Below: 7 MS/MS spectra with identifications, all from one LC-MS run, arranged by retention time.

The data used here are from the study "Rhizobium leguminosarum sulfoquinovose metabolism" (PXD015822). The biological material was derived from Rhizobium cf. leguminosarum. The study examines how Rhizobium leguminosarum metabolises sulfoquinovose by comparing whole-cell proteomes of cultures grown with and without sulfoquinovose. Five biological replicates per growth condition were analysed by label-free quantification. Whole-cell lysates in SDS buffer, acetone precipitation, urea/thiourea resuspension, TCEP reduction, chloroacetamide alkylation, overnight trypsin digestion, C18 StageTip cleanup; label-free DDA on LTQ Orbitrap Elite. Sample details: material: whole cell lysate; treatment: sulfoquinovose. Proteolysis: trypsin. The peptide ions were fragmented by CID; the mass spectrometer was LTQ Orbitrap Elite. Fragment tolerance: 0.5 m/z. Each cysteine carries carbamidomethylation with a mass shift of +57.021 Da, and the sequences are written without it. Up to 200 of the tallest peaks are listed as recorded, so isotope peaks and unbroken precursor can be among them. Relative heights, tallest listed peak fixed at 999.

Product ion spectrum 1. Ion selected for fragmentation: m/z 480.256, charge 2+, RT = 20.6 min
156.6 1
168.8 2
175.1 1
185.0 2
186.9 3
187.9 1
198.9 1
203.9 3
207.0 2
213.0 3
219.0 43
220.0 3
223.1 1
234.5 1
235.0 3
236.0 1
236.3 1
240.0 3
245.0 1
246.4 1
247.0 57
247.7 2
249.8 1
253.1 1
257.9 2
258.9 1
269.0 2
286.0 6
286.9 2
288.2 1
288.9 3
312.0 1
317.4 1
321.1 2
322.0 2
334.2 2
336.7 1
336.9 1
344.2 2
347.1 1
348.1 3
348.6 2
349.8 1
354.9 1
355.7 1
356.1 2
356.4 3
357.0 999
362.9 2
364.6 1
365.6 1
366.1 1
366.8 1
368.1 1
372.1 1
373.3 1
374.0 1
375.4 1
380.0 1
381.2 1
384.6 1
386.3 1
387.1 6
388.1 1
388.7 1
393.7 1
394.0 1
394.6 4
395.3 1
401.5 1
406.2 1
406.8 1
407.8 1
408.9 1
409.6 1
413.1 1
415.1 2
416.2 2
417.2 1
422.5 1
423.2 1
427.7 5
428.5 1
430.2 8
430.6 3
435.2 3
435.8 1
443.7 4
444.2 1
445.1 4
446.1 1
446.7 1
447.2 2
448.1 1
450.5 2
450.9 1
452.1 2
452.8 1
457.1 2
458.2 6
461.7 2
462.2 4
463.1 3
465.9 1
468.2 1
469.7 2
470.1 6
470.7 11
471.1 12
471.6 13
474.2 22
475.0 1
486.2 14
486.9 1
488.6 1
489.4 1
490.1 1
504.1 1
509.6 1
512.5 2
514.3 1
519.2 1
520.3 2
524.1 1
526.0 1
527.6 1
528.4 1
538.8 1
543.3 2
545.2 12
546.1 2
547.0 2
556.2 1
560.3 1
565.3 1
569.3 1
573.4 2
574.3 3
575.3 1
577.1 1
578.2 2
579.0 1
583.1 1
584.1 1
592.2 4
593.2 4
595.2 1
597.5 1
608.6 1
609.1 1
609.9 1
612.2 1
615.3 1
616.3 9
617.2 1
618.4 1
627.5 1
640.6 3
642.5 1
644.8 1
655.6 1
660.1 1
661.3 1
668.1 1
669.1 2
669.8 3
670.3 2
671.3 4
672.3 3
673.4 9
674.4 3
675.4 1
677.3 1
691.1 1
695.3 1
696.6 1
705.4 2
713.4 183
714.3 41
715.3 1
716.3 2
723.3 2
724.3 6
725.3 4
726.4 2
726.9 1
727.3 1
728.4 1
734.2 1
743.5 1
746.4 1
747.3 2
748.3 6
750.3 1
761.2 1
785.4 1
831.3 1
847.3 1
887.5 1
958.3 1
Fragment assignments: 474.2 y4 | 713.4 y7 | 357.0 y7++ | 247.0 b2 | 219.0 a2 | 475.0 y4 isotope | 714.3 y7 isotope
Sequence: FVPAAGQNR, 90%
Bond coverage: 2 of 8
Observed mass: 958.497 Da

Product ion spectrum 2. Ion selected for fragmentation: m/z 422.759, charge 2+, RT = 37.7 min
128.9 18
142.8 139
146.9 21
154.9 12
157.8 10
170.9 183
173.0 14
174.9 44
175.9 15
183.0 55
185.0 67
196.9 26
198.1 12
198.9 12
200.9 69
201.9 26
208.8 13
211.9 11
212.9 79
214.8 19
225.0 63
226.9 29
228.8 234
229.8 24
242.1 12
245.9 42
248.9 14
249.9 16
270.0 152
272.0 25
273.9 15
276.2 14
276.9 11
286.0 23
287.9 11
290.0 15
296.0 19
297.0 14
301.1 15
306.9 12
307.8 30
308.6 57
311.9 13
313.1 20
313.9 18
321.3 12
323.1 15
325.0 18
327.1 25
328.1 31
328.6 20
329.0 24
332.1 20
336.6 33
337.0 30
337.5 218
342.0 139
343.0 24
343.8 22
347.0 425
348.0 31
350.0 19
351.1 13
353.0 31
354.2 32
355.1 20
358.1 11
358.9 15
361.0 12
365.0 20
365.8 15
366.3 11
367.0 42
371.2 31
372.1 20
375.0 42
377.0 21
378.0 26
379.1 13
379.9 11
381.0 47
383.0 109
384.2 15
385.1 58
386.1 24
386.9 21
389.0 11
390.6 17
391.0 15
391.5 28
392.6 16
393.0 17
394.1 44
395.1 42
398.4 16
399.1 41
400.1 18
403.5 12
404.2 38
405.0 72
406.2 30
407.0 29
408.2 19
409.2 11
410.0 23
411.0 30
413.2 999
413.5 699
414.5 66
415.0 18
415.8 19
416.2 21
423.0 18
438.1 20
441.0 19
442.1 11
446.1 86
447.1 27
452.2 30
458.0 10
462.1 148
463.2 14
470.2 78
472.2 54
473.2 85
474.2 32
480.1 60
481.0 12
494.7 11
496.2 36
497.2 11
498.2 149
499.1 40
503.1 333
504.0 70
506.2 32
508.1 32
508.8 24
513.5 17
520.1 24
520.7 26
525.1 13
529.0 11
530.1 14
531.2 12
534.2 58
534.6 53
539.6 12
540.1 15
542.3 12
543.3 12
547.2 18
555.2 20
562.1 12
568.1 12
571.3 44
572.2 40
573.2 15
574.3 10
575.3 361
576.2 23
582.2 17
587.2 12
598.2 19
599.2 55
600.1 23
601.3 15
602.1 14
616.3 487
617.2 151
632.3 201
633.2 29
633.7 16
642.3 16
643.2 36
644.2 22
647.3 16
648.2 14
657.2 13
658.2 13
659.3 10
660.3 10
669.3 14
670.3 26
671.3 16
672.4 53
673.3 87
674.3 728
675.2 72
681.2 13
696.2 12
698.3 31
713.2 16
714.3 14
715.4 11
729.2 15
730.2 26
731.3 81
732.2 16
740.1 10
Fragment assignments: 146.9 y1 | 375.0 y3 | 462.1 y4 | 575.3 y5 | 674.3 y6 | 337.5 y6++ | 170.9 b2 | 270.0 b3 | 383.0 b4 | 470.2 b5 | 599.2 b6 | 698.3 b7 | 452.2 b5-H2O | 142.8 a2 | 413.5 precursor-H2O++ | 384.2 b4 isotope | 463.2 y4 isotope | 576.2 y5 isotope | 600.1 b6 isotope | 675.2 y6 isotope
Sequence: GIVLSEVK, 99%
Bond coverage: 6 of 7
Observed mass: 843.503 Da

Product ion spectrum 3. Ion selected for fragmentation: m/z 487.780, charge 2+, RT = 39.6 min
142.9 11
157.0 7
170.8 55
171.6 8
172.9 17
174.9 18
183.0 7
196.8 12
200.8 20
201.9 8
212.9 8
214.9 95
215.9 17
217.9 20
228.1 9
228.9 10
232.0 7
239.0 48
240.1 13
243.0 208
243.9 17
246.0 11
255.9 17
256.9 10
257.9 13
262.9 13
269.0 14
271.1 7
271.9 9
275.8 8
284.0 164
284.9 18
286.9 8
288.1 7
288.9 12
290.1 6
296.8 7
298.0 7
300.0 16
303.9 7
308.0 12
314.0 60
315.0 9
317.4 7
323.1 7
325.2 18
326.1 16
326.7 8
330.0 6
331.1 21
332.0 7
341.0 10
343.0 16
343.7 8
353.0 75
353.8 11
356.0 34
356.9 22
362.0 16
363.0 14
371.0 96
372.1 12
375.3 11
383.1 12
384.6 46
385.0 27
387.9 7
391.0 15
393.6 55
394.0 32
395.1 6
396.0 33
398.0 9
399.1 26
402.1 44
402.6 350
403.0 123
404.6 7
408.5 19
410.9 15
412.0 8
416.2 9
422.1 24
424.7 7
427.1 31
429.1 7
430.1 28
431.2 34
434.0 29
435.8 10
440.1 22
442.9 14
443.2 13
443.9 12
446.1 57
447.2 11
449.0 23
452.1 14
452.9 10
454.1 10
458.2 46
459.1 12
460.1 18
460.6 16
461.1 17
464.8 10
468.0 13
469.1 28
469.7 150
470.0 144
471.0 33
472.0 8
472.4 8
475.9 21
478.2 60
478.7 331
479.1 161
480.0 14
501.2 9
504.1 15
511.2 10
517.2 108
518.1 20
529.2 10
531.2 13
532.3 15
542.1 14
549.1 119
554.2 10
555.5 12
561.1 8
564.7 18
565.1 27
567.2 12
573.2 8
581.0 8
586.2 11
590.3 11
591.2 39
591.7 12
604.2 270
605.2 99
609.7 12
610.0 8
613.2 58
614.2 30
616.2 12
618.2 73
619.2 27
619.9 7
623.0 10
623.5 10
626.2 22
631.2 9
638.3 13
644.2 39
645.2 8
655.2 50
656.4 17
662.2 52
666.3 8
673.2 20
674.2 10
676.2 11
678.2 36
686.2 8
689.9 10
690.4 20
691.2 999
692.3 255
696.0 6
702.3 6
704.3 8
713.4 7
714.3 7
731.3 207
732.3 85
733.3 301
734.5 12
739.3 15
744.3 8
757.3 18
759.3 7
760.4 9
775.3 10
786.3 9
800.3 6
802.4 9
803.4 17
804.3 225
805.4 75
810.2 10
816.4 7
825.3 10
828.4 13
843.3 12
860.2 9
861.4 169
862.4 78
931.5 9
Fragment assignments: 331.1 y3 | 446.1 y4 | 517.2 y5 | 604.2 y6 | 691.2 y7 | 804.3 y8 | 402.6 y8++ | 861.4 y9 | 431.2 y9++ | 284.0 b3 | 371.0 b4 | 458.2 b5 | 644.2 b7 | 353.0 b4-H2O | 440.1 b5-H2O | 626.2 b7-H2O | 478.7 precursor-H2O++ | 353.8 b4-H2O isotope | 372.1 b4 isotope | 447.2 y4 isotope | 459.1 b5 isotope | 518.1 y5 isotope | 605.2 y6 isotope | 645.2 b7 isotope | 692.3 y7 isotope | 805.4 y8 isotope | 862.4 y9 isotope
Sequence: LGISSADIAK, 99%
Bond coverage: 7 of 9
Observed mass: 973.545 Da

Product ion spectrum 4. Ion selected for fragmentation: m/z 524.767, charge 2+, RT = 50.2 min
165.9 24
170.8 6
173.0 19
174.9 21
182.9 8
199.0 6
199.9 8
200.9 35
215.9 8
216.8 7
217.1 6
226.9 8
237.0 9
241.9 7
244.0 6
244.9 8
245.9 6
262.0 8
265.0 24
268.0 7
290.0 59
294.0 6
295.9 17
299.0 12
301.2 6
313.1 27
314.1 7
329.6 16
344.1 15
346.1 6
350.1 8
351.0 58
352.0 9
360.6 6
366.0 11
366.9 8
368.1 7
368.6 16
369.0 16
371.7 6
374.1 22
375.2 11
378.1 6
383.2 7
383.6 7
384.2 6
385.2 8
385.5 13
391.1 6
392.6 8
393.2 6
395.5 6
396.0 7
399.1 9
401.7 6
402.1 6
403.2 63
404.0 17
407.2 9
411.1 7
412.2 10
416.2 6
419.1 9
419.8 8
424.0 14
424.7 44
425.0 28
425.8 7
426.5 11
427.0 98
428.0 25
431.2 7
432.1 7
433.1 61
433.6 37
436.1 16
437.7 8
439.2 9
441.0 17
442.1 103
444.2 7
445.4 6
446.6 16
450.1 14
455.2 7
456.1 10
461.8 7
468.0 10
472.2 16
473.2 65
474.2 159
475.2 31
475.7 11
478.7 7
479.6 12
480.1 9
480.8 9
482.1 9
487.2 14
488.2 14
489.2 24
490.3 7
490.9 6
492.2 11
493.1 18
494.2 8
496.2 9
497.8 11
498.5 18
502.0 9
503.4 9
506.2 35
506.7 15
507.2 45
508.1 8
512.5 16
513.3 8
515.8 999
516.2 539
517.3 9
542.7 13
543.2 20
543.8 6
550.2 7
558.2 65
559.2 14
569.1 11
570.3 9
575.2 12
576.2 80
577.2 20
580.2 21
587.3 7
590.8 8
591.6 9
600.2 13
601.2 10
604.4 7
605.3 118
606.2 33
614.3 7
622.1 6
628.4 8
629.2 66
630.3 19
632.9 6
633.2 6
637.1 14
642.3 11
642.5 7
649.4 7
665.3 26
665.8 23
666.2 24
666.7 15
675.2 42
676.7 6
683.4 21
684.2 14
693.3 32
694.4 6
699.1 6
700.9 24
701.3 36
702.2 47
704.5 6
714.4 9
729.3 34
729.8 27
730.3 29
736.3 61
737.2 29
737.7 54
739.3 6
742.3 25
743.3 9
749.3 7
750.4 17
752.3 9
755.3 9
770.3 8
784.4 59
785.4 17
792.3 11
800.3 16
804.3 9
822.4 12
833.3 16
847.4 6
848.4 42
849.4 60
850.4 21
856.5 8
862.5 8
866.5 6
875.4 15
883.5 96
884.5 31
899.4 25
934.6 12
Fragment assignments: 290.0 y2 | 403.2 y3 | 474.2 y4 | 605.3 y5 | 736.3 y6 | 849.4 y7 | 313.1 b3 | 427.0 b4-NH3 | 558.2 b5-NH3 | 629.2 b6-NH3 | 742.3 b7-NH3 | 515.8 precursor-H2O++ | 428.0 b4-NH3 isotope | 475.2 y4 isotope | 559.2 b5-NH3 isotope | 606.2 y5 isotope | 630.3 b6-NH3 isotope | 737.2 y6 isotope | 743.3 b7-NH3 isotope | 850.4 y7 isotope
Sequence: QALMMAIDR, 99%
Bond coverage: 6 of 8
Observed mass: 1047.519 Da

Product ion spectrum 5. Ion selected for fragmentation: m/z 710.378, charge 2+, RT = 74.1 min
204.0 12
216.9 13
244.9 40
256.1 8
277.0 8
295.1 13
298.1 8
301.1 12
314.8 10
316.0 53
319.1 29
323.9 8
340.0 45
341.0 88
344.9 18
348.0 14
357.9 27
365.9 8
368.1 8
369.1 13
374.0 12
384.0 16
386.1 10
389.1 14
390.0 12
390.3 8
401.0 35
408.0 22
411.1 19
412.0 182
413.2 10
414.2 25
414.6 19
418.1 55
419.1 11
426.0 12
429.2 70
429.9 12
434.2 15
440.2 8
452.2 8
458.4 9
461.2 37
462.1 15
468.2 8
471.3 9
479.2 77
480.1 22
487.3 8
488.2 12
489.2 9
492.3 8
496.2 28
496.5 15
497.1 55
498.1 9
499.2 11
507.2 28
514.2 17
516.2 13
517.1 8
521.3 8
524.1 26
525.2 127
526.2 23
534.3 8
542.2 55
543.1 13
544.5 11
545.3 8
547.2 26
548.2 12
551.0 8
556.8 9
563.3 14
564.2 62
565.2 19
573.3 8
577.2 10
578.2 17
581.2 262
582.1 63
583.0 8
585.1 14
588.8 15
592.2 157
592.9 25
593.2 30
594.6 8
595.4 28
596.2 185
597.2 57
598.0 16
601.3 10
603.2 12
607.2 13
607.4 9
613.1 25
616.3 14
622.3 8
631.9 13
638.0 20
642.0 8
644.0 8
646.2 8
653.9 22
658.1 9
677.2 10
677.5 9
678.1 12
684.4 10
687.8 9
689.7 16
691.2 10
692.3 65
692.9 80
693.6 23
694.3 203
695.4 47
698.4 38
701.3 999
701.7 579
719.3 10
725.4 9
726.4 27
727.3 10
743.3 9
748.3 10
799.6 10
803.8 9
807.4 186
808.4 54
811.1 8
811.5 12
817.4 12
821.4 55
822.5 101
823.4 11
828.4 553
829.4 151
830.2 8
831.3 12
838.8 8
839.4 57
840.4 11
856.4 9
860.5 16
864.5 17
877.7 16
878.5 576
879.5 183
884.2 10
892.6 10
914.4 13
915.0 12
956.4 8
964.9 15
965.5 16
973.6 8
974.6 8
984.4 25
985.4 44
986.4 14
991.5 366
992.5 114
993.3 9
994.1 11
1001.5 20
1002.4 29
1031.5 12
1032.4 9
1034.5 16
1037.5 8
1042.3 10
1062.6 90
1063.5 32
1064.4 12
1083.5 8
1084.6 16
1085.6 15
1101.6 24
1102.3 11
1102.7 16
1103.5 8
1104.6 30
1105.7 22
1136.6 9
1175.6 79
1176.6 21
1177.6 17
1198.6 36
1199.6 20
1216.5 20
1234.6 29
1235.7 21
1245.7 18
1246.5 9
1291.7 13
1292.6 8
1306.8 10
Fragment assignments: 319.1 y3 | 418.1 y4 | 581.2 y5 | 694.3 y6 | 807.4 y7 | 878.5 y8 | 991.5 y9 | 1062.6 y10 | 1234.6 y12 | 429.2 b5 | 542.2 b6 | 613.1 b7 | 726.4 b8 | 839.4 b9 | 1002.4 b10 | 1101.6 b11 | 564.2 y5-NH3 | 341.0 b4-NH3 | 412.0 b5-NH3 | 525.2 b6-NH3 | 595.4 b7-H2O | 596.2 b7-NH3 | 821.4 b9-H2O | 822.5 b9-NH3 | 984.4 b10-H2O | 985.4 b10-NH3 | 1198.6 b12-H2O | 698.4 a8 | 701.3 precursor-H2O++ | 413.2 b5-NH3 isotope | 419.1 y4 isotope | 526.2 b6-NH3 isotope | 543.1 b6 isotope | 565.2 y5-NH3 isotope | 582.1 y5 isotope | 597.2 b7-NH3 isotope | 695.4 y6 isotope | 727.3 b8 isotope | 808.4 y7 isotope | 823.4 b9-NH3 isotope | 840.4 b9 isotope | 879.5 y8 isotope | 986.4 b10-NH3 isotope | 992.5 y9 isotope | 1063.5 y10 isotope | 1235.7 y12 isotope
Sequence: QGGDAIALLYVDGK, 99%
Bond coverage: 9 of 13
Observed mass: 1418.741 Da

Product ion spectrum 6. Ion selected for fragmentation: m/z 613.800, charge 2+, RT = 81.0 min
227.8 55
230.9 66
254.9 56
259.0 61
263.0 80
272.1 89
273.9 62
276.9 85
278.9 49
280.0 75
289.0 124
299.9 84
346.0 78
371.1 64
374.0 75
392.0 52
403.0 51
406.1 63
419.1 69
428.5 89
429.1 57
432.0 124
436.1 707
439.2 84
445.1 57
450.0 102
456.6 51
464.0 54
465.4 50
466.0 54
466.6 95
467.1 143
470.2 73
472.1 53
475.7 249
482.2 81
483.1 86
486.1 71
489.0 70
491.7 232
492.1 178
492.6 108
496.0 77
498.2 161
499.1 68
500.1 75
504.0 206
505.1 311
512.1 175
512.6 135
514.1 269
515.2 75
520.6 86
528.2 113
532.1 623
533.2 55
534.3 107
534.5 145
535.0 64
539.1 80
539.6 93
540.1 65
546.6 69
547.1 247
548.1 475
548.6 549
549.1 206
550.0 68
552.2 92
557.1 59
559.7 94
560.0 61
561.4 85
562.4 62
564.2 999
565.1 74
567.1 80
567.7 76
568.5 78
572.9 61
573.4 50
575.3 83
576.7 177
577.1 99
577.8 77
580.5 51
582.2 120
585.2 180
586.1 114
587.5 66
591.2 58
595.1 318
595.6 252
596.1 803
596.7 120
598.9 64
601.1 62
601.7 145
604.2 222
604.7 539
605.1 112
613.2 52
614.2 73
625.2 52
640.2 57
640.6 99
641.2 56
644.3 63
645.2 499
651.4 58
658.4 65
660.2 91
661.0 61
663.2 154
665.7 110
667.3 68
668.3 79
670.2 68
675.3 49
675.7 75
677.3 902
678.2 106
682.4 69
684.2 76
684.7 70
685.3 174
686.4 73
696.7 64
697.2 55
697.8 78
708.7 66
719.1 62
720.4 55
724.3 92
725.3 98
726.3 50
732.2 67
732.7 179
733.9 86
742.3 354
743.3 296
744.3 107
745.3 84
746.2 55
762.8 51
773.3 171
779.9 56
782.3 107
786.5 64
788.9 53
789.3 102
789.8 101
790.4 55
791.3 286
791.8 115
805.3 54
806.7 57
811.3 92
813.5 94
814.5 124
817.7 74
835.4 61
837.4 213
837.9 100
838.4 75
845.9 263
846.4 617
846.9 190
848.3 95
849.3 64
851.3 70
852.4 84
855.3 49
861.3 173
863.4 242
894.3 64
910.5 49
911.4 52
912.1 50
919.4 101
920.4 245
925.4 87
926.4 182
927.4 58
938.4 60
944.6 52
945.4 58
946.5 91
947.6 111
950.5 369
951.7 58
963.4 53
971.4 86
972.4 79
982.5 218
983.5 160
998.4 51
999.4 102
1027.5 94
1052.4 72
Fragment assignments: 436.1 y3 | 564.2 y4 | 677.3 y5 | 863.4 y6 | 950.5 y7 | 663.2 b5 | 791.3 b6 | 938.4 b7 | 1052.4 b8 | 272.1 y2-NH3 | 419.1 y3-NH3 | 846.4 y6-NH3 | 532.1 b4-H2O | 773.3 b6-H2O | 920.4 b7-H2O | 604.7 precursor-H2O++ | 533.2 b4-H2O isotope | 565.1 y4 isotope | 678.2 y5 isotope
Sequence: EFSWLQFNR, 99%
Bond coverage: 7 of 8
Observed mass: 1225.585 Da

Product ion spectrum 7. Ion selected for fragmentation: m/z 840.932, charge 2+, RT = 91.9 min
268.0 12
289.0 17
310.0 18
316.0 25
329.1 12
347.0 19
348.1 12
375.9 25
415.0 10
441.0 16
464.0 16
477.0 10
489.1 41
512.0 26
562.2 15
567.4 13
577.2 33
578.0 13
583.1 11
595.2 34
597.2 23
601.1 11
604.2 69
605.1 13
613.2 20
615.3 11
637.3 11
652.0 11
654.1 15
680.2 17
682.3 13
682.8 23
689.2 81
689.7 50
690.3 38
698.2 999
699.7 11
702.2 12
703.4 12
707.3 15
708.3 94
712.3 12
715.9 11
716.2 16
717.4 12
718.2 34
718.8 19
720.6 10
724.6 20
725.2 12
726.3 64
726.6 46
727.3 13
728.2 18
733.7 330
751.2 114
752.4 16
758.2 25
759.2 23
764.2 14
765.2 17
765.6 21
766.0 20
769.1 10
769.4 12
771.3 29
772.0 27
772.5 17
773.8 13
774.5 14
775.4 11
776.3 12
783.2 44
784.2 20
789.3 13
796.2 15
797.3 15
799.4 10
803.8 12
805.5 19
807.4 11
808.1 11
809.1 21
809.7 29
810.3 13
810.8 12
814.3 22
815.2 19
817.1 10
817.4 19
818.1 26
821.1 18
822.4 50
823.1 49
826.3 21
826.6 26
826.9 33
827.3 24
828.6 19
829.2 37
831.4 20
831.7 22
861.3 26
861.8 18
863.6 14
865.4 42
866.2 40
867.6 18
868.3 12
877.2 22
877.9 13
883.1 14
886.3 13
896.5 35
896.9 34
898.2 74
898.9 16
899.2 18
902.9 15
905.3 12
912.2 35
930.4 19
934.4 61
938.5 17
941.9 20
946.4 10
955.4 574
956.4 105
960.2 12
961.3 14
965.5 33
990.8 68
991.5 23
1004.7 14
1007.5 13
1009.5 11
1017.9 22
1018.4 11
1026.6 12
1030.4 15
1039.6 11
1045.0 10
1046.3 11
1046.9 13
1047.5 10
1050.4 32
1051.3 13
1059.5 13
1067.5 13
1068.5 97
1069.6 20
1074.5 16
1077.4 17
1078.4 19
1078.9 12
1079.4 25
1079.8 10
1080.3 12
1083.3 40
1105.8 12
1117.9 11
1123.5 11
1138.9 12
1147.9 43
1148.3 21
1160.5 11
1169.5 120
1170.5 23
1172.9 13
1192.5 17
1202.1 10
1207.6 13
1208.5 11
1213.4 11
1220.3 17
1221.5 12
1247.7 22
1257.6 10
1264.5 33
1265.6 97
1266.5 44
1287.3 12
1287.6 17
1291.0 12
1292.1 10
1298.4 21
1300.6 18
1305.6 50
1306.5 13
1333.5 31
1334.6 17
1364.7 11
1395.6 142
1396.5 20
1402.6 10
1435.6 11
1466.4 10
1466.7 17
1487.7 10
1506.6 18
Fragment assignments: 489.1 y4 | 604.2 y5 | 751.2 y6 | 898.2 y7 | 955.4 y8 | 1068.5 y9 | 1169.5 y10 | 1395.6 y12 | 698.2 y12++ | 733.7 y13++ | 613.2 b6 | 726.3 b7 | 1305.6 b12 | 1050.4 y9-H2O | 689.2 y12-H2O++ | 595.2 b6-H2O | 708.3 b7-H2O | 605.1 y5 isotope | 956.4 y8 isotope | 1051.3 y9-H2O isotope | 1069.6 y9 isotope | 1170.5 y10 isotope | 1306.5 b12 isotope | 1396.5 y12 isotope
Sequence: LTAPETIGFFDLSNR, 99%
Bond coverage: 10 of 14
Observed mass: 1679.849 Da